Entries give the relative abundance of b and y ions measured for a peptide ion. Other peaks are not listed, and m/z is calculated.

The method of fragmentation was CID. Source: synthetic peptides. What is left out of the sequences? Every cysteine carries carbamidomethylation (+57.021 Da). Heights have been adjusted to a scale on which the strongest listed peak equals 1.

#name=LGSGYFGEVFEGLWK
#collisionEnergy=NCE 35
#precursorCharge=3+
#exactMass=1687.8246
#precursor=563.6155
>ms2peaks
(258.145,0.020) b(3)
(315.166,0.020) b(4)
(316.674,0.040) y(5)++
(333.192,0.240) y(2)
(390.208,0.600) y(6)++
(439.742,0.450) y(7)++
(446.276,0.460) y(3)
(478.230,0.080) b(5)
(503.298,0.570) y(4)
(504.263,0.190) y(8)++
(532.774,0.210) y(9)++
(606.308,0.050) y(10)++
(625.298,0.040) b(6)
(632.340,0.460) y(5)
(682.320,0.030) b(7)
(687.840,0.010) y(11)++
(716.351,0.020) y(12)++
(759.867,0.040) y(13)++
(779.409,1.000) y(6)
(788.378,0.080) y(14)++
(811.362,0.210) b(8)
(878.477,0.120) y(7)
(910.430,0.130) b(9)
(1057.499,0.010) b(10)
(1243.563,0.010) b(12)

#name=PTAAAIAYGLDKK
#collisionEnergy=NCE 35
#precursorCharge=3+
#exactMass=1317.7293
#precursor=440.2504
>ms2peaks
(147.113,0.050) y(1)
(199.108,0.070) b(2)
(252.163,0.050) y(4)++
(270.145,0.020) b(3)
(275.208,0.420) y(2)
(280.674,0.060) y(5)++
(341.182,0.040) b(4)
(362.205,0.370) y(6)++
(390.235,0.060) y(3)
(397.724,0.140) y(7)++
(412.219,0.270) b(5)
(454.266,0.060) y(8)++
(489.785,0.040) y(9)++
(503.319,0.160) y(4)
(525.303,0.620) b(6)
(560.340,1.000) y(5)
(586.819,0.030) b(12)++
(596.340,0.450) b(7)
(611.346,0.450) y(12)++
(723.404,0.250) y(6)
(759.404,0.060) b(8)
(794.441,0.130) y(7)
(816.425,0.060) b(9)
(907.525,0.010) y(8)
(1044.536,0.020) b(11)

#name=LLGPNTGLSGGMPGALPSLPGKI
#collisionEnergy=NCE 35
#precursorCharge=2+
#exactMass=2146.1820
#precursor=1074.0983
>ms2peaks
(414.271,0.450) y(4)
(495.293,0.020) b(5)
(527.355,0.060) y(5)
(590.842,0.010) y(12)++
(596.340,0.020) b(6)
(614.387,0.020) y(6)
(653.362,0.020) b(7)
(711.440,1.000) y(7)
(766.446,0.030) b(8)
(824.524,0.190) y(8)
(853.478,0.020) b(9)
(895.561,0.030) y(9)
(910.499,0.020) b(10)
(932.503,0.190) y(20)++
(952.583,0.080) y(10)
(961.014,0.390) y(21)++
(967.521,0.040) b(11)
(1008.551,0.020) b(22)++
(1017.556,0.070) y(22)++
(1049.635,0.940) y(11)
(1098.561,0.190) b(12)
(1180.676,0.070) y(12)
(1195.614,0.010) b(13)
(1237.697,0.090) y(13)
(1294.719,0.200) y(14)
(1323.673,0.120) b(15)
(1381.751,0.280) y(15)
(1436.757,0.640) b(16)
(1494.835,0.050) y(16)
(1533.809,0.020) b(17)
(1551.856,0.110) y(17)
(1620.841,0.030) b(18)
(1652.904,0.040) y(18)
(1733.925,0.380) b(19)

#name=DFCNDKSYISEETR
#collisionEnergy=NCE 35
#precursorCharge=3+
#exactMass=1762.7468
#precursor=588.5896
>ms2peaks
(263.103,0.050) b(2)
(276.167,0.070) y(2)
(311.146,0.130) y(5)++
(367.688,0.200) y(6)++
(390.653,0.010) b(6)++
(405.209,0.190) y(3)
(423.133,0.040) b(3)
(434.169,0.020) b(7)++
(449.219,0.050) y(7)++
(492.735,0.080) y(8)++
(515.700,0.150) b(8)++
(534.252,0.270) y(4)
(556.783,0.020) y(9)++
(572.242,0.720) b(9)++
(615.758,0.190) b(10)++
(621.284,1.000) y(5)
(652.203,0.060) b(5)
(671.318,0.240) y(11)++
(680.280,0.050) b(11)++
(734.368,0.280) y(6)
(744.801,0.100) b(12)++
(751.333,0.540) y(12)++
(780.298,0.020) b(6)
(795.325,0.030) b(13)++
(867.330,0.080) b(7)
(897.431,0.010) y(7)
(1030.393,0.320) b(8)
(1143.478,0.070) b(9)
(1230.510,0.020) b(10)

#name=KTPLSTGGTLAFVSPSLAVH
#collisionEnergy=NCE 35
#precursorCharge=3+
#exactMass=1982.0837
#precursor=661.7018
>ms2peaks
(312.179,0.080) y(6)++
(326.182,0.020) y(3)
(355.695,0.050) y(7)++
(405.229,0.040) y(8)++
(439.266,0.020) y(4)
(440.287,0.020) b(4)
(478.774,0.150) b(10)++
(514.293,0.200) b(11)++
(526.298,0.040) y(5)
(527.319,0.040) b(5)
(570.824,0.040) y(11)++
(587.827,0.340) b(12)++
(621.348,0.020) y(12)++
(623.351,0.720) y(6)
(628.366,0.420) b(6)
(637.361,0.780) b(13)++
(649.859,0.140) y(13)++
(680.877,0.400) b(14)++
(710.383,1.000) y(7)
(728.893,0.020) y(15)++
(729.404,0.030) b(15)++
(742.409,0.010) b(8)
(772.920,0.040) b(16)++
(809.452,0.440) y(8)
(829.462,0.050) b(17)++
(843.457,0.050) b(9)
(864.980,0.050) b(18)++
(877.478,0.030) y(18)++
(914.514,0.350) b(19)++
(928.002,0.220) y(19)++
(956.541,0.320) b(10)
(1027.578,0.160) b(11)
(1174.647,0.030) b(12)
(1273.715,0.020) b(13)
(1360.747,0.010) b(14)

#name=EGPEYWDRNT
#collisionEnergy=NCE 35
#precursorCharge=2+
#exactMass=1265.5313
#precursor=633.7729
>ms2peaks
(234.108,0.029) y(2)
(284.124,0.015) b(3)
(390.210,0.309) y(3)
(413.167,0.074) b(4)
(427.693,0.015) y(6)++
(492.215,0.029) y(7)++
(505.237,0.456) y(4)
(517.222,0.044) b(8)++
(540.741,0.706) y(8)++
(569.252,0.147) y(9)++
(574.244,0.294) b(9)++
(576.230,0.147) b(5)
(691.316,1.000) y(5)
(762.309,0.103) b(6)
(854.379,0.382) y(6)
(877.336,0.059) b(7)
(983.422,0.029) y(7)
(1033.437,0.103) b(8)
(1080.474,0.015) y(8)
(1147.480,0.015) b(9)

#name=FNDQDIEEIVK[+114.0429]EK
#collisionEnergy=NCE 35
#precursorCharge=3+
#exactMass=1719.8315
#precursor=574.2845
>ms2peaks
(259.650,0.020) y(3)++
(262.119,0.080) b(2)
(276.155,0.090) y(2)
(309.184,0.060) y(4)++
(365.727,0.090) y(5)++
(377.146,0.030) b(3)
(430.248,0.030) y(6)++
(494.769,0.060) y(7)++
(505.204,0.040) b(4)
(518.293,0.670) y(3)
(551.311,0.150) y(8)++
(608.825,0.070) y(9)++
(617.362,0.890) y(4)
(620.231,0.160) b(5)
(672.854,0.080) y(10)++
(723.349,0.040) b(11)++
(730.446,1.000) y(5)
(733.315,0.160) b(6)
(787.389,0.110) y(12)++
(787.870,0.160) b(12)++
(859.488,0.170) y(6)
(862.358,0.100) b(7)
(988.531,0.040) y(7)
(991.400,0.400) b(8)
(1104.484,0.100) b(9)
(1203.553,0.020) b(10)

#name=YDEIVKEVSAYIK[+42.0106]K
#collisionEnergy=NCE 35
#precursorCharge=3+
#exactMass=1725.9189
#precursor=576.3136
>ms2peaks
(279.098,0.210) b(2)
(297.186,0.070) y(4)++
(317.218,0.080) y(2)
(332.705,0.070) y(5)++
(376.221,0.180) y(6)++
(408.140,0.140) b(3)
(425.755,0.080) y(7)++
(430.302,0.340) y(3)
(439.219,0.060) b(7)++
(488.753,0.230) b(8)++
(490.277,0.010) y(8)++
(521.224,0.150) b(4)
(532.269,0.170) b(9)++
(554.324,0.270) y(9)++
(567.787,0.130) b(10)++
(593.366,0.620) y(4)
(603.858,0.490) y(10)++
(620.293,0.160) b(5)
(649.319,0.080) b(11)++
(660.400,0.370) y(11)++
(664.403,0.310) y(5)
(705.861,0.030) b(12)++
(724.922,1.000) y(12)++
(748.388,0.020) b(6)
(751.435,0.630) y(6)
(782.435,0.140) y(13)++
(790.914,0.090) b(13)++
(850.503,0.030) y(7)
(877.430,0.130) b(7)
(976.499,0.130) b(8)
(979.546,0.020) y(8)
(1063.531,0.050) b(9)
(1134.568,0.050) b(10)

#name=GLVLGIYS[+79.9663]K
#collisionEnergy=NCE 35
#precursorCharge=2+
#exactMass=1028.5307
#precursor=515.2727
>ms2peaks
(147.113,0.010) y(1)
(171.113,0.080) b(2)
(270.181,0.480) b(3)
(314.111,0.040) y(2)
(380.686,0.060) y(6)++
(383.265,0.410) b(4)
(430.220,0.310) y(7)++
(440.287,0.120) b(5)
(477.174,0.290) y(3)
(486.762,0.440) y(8)++
(553.371,0.210) b(6)
(590.259,0.070) y(4)
(647.280,1.000) y(5)
(716.434,0.070) b(7)
(760.364,0.490) y(6)
(859.432,0.200) y(7)
(883.432,0.060) b(8)

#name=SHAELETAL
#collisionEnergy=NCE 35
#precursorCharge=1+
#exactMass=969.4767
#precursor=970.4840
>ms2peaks
(296.135,0.010) b(3)
(425.178,0.070) b(4)
(538.262,0.100) b(5)
(667.305,0.270) b(6)
(746.393,0.010) y(7)
(768.352,0.320) b(7)
(839.389,1.000) b(8)

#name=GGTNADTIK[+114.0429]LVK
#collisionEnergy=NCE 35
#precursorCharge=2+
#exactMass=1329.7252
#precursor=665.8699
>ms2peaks
(216.098,0.020) b(3)
(246.181,0.210) y(2)
(330.141,0.050) b(4)
(359.265,0.400) y(3)
(401.178,0.130) b(5)
(408.271,0.010) y(6)++
(501.303,0.070) y(8)++
(516.205,0.160) b(6)
(543.283,0.050) b(10)++
(558.325,0.430) y(9)++
(592.817,0.070) b(11)++
(601.403,0.750) y(4)
(608.848,0.920) y(10)++
(617.253,0.250) b(7)
(637.359,0.230) y(11)++
(714.487,0.310) y(5)
(730.337,0.200) b(8)
(815.535,0.500) y(6)
(930.562,1.000) y(7)
(972.474,0.200) b(9)
(1001.599,0.370) y(8)
(1085.559,0.250) b(10)
(1115.642,0.050) y(9)
(1184.627,0.580) b(11)

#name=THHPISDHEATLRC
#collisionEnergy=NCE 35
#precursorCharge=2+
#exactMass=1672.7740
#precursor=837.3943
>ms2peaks
(376.173,0.180) b(3)
(448.234,0.020) y(3)
(544.743,0.020) y(9)++
(549.281,0.030) y(4)
(586.310,0.110) b(5)
(620.318,0.060) y(5)
(649.812,0.060) y(11)++
(718.341,1.000) y(12)++
(748.374,0.190) b(13)++
(749.361,0.090) y(6)
(786.870,0.090) y(13)++
(788.369,0.250) b(7)
(886.420,0.270) y(7)
(1001.447,0.030) y(8)
(1054.470,0.040) b(9)
(1088.479,0.120) y(9)
(1125.507,0.030) b(10)
(1201.563,0.060) y(10)
(1298.616,0.900) y(11)
(1435.675,0.090) y(12)

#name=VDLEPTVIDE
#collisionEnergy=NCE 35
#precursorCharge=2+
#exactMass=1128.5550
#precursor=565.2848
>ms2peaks
(215.103,0.010) b(2)
(263.087,0.320) y(2)
(328.187,0.050) b(3)
(376.171,0.720) y(3)
(457.229,0.770) b(4)
(475.240,0.060) y(4)
(554.282,0.070) b(5)
(576.288,0.020) y(5)
(655.330,0.070) b(6)
(673.340,1.000) y(6)
(754.398,1.000) b(7)
(802.383,0.040) y(7)
(867.482,0.450) b(8)
(982.509,0.160) b(9)